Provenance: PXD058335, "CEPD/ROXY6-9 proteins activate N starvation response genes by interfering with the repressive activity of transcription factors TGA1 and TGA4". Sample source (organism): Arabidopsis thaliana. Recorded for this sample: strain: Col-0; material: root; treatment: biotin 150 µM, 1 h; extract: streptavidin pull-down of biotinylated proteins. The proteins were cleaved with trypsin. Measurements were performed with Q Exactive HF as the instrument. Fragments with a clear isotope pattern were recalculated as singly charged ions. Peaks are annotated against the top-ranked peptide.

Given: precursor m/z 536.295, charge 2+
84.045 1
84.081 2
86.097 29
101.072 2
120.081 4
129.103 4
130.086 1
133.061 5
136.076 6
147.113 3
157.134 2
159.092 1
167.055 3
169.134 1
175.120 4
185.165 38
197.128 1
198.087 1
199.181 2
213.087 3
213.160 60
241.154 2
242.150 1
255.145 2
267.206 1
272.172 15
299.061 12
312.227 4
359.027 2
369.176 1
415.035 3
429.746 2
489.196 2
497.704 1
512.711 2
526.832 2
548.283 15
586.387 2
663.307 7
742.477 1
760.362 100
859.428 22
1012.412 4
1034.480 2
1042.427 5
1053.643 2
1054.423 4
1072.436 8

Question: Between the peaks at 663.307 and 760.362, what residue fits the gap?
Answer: The gap comes to 97.055. The residue that fits is proline (P), residue mass 97.053.

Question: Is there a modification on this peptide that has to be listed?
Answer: No modification to report.

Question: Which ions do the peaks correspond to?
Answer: {"84.045": "imm. E-18", "86.097": "imm. L/I", "120.081": "imm. F", "169.134": "int VP-28", "175.120": "y1", "185.165": "a2", "197.128": "int VP", "213.087": "int PD", "213.160": "b2", "255.145": "y2-17", "272.172": "y2", "312.227": "b3", "489.196": "int PDFE", "548.283": "y4", "663.307": "y5", "760.362": "y6", "859.428": "y7"}

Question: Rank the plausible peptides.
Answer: VIVPDFEPR
Probability correct: 0.99